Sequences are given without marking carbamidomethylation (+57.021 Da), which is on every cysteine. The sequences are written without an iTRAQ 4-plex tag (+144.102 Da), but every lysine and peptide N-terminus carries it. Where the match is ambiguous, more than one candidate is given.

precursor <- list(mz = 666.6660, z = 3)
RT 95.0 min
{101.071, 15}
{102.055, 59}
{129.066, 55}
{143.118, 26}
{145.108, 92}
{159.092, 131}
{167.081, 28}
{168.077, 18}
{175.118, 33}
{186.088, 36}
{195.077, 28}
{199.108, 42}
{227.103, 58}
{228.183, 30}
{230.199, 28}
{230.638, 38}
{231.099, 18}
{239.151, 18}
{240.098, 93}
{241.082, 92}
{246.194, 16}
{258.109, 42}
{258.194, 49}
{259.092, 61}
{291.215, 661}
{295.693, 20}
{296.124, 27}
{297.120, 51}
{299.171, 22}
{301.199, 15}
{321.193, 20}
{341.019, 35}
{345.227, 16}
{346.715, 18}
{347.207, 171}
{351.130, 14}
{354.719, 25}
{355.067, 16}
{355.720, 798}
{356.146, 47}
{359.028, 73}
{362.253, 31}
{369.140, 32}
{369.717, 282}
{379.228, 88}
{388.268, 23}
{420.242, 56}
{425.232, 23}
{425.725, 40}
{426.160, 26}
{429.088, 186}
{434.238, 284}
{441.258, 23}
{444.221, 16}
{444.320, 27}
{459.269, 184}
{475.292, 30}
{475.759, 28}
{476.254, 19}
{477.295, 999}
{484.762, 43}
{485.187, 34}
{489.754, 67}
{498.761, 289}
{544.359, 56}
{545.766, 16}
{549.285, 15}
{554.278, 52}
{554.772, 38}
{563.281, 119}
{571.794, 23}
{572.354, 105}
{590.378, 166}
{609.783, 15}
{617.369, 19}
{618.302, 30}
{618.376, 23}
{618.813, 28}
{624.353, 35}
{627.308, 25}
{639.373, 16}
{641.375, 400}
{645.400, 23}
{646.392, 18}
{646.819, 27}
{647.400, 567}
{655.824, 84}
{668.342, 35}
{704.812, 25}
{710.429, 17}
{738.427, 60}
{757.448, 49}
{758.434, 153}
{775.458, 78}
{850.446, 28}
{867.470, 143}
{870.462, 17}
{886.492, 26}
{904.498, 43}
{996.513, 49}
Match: ISNLS(ph)PEEEQGLWK (prob. 99%)
Modifications: phosphorylation on S5 | Theoretical neutral mass: 1996.9751 Da | Share of listed intensity explained: 55% | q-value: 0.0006 | Protein match: Protein FAM76B (FAM76B, Q5HYJ3) | Residues: 189-202 | Species: Homo sapiens | Residues the ladder does not order: S5-E8
Matched peaks: 291.22 y1 +K; 477.30 y2 +W; 239.15 y2 2+; 590.38 y3 +L; 295.69 y3 2+; 647.40 y4 +G; 775.46 y5 +Q; 904.50 y6 +E; 258.19 b1 +I; 345.23 b2 +S; 459.27 b3 +N; 572.35 b4 +L; 230.64 y2-NH3 2+; 758.43 y5-NH3; 886.49 y6-H2O; 704.81 y10-H2O 2+; 441.26 b3-H2O; 641.38 b5-H3PO4; 738.43 b6-H3PO4; 867.47 b7-H3PO4; 996.51 b8-H3PO4; 230.20 a1; 544.36 a4; 186.09 QG internal; 199.11 PE-CO internal; 227.10 PE internal; 231.10 EE-CO internal; 240.10 EQ-H2O internal; 241.08 EE-H2O internal; 258.11 EQ internal; 259.09 EE internal; 299.17 QGL internal; 356.15 PEE internal; 485.19 PEEE internal; 101.07 immonium Q; 102.06 immonium E; 159.09 immonium W; 145.11 cleaved tag

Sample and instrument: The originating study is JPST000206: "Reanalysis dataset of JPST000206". Organism: Homo sapiens. IMAC phosphopeptide enrichment, iTRAQ labelling (metastatic 116/117, parent 114/115), SCX fractionation, reversed-phase LC-MS/MS on LTQ Orbitrap Velos with HCD or CID fragmentation. Sample details: strain: HCT116; material: cells; extract: IMAC phosphopeptide enrichment; itraq mix: metastatic clone (116, 117) and non-metastatic parent clone (114, 115). Protease used: trypsin. Tandem mass spectra were obtained on LTQ Orbitrap Velos.